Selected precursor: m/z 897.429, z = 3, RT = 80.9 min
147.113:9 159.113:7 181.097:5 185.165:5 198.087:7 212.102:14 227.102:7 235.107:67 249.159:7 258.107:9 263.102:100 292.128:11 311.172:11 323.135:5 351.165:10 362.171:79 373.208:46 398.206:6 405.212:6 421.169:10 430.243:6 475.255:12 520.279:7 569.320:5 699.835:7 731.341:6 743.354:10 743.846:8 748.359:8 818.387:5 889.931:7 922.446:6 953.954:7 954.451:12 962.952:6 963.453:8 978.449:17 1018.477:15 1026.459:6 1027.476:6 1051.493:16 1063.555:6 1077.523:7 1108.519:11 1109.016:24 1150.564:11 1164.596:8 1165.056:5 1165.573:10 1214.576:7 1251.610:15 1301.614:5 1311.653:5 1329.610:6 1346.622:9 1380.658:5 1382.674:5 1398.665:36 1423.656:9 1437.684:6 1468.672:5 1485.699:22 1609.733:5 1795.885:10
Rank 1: DFVIYQEPNVSPSHVTENNFPEK, 0.99
Calculated monoisotopic mass: 2689.2660 Da
Matched intensity: 76%
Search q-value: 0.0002
Protein match: ubiquitinyl hydrolase 1 (Otud4, A0ABK0LA32)
Location: 116-138
Protein's organism: Rattus norvegicus
Neutral mass: 2689.265 Da
Ion assignments:
- 147.113: y(1) +K
- 373.208: y(3) +PE
- 520.279: y(4) +F
- 748.359: y(6) +NN
- 978.449: y(8) +TE
- 1077.523: y(9) +V
- 1214.576: y(10) +H
- 1301.614: y(11) +S
- 1398.665: y(12) +P
- 699.835: y(12)^2+
- 1485.699: y(13) +S
- 743.354: y(13)^2+
- 1795.885: y(16) +PNV
- 962.952: y(17)^2+ +E
- 1108.519: y(19)^2+ +YQ
- 1165.056: y(20)^2+ +I
- 263.102: b(2) +DF
- 362.171: b(3) +V
- 475.255: b(4) +I
- 731.341: y(6)-17
- 1380.658: y(12)-18
- 1468.672: y(13)-17
- 889.931: y(16)-17^2+
- 953.954: y(17)-18^2+
- 954.451: y(17)-17^2+
- 1018.477: y(18)-17^2+
- 963.453: b(17)-17^2+
- 235.107: a(2)
- 212.102: internal PN
- 227.102: internal EP
- 258.107: internal QE
- 292.128: internal YQ
- 311.172: internal PNV
- 398.206: internal PNVS
- 405.212: internal IYQ
- 421.169: internal YQE
- 1109.016: y(19)^2+ isotope
Probable second peptide in the scan: SVGDGETVEFDVVEGEK, 2+, precursor 898.41. Ions: y(8) 922.446, y(9) 1051.493, y(10) 1150.564, y(11) 1251.610

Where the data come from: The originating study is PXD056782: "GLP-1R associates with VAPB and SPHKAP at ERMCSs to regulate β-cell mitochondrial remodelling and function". The biological source of the sample is Rattus norvegicus. The proteins were cleaved with trypsin. Spectra were recorded on Q Exactive using HCD fragmentation.